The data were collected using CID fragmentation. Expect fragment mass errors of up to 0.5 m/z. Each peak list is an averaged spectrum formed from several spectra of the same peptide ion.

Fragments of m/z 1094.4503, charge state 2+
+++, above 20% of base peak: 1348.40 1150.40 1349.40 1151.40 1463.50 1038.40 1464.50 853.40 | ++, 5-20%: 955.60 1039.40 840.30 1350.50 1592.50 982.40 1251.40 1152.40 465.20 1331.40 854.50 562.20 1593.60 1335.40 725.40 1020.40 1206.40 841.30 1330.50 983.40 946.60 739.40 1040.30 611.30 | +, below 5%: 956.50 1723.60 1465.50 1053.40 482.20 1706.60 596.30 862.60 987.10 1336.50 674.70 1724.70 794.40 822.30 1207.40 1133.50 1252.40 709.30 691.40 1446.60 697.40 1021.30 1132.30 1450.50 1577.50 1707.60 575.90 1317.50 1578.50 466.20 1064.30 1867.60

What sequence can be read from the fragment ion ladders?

Precursor record: m/z 1094.4503 | charge 2+ | neutral mass 2186.886 Da.

From a start of water plus a proton (19.018), the y ions read from the C-terminal end:
y ion 482.20: +463.18 = an unread stretch
y ion 611.30: +129.10 = E
y ion 739.40: +128.10 = K/Q
y ion 853.40: +114.00 = N
y ion 982.40: +129.00 = E
y ion 1053.40: +71.00 = A
y ion 1150.40: +97.00 = P
y ion 1251.40: +101.00 = T
y ion 1348.40: +97.00 = P
y ion 1463.50: +115.10 = D
y ion 1592.50: +129.00 = E
y ion 1723.60: +131.10 = M
Beyond the last y ion, up to the whole peptide (MH+): 464.29 = an unread stretch

b series from the N-terminal end, starting value H+ (1.007):
b ion 465.20: +464.19 = an unread stretch
b ion 596.30: +131.10 = M
b ion 840.30: +244.00 = tentatively D + E, or F + P, or L/I + M, or M(+15.99) + P, order unknown
b ion 1038.40: +198.10 = tentatively P + T, or V + V, order unknown
b ion 1206.40: +168.00 = tentatively A + P, order unknown
b ion 1335.40: +129.00 = E
b ion 1577.50: +242.10 = tentatively E + L/I, or K/Q + N, order unknown

These steps get as far as <gap 464.19>MEDPTPAEN(K/Q)E<gap 463.18>, leaving the gaps open.

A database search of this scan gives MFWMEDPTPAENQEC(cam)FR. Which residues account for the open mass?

- MFW: calculated 464.188, observed 464.19
- C(cam)FR: calculated 463.200, observed 463.18
Its calculated mass is 2186.886 Da, and the precursor gives 2186.886.

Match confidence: very strong
Annotated peaks: 1348.40 = y11; 1150.40 = y9; 1349.40 = y11 M+1; 1151.40 = y9 M+1; 1463.50 = y12; 1038.40 = b8; 1464.50 = y12 M+1; 853.40 = y6; 955.60 = y15(2+); 1039.40 = b8 M+1; 840.30 = b6; 1592.50 = y13; 982.40 = y7; 1251.40 = y10; 465.20 = b3; 1331.40 = y11-NH3; 854.50 = y6 M+1; 1593.60 = y13 M+1; 1335.40 = b11; 1020.40 = b8-H2O; 1206.40 = b10; 841.30 = b6 M+1; 1330.50 = y11-H2O; 983.40 = y7 M+1; 739.40 = y5; 611.30 = y4; 1723.60 = y14; 1053.40 = y8; 482.20 = y3; 596.30 = b4; 1336.50 = b11 M+1; 674.70 = y11(2+); 1724.70 = y14 M+1; 822.30 = b6-H2O; 1207.40 = b10 M+1; 1133.50 = y9-NH3; 1252.40 = y10 M+1; 1446.60 = y12-NH3; 1021.30 = b8-H2O M+1; 1132.30 = y9-H2O; 1577.50 = b13; 575.90 = y9(2+); 1317.50 = b11-H2O; 1578.50 = b13 M+1; 466.20 = b3 M+1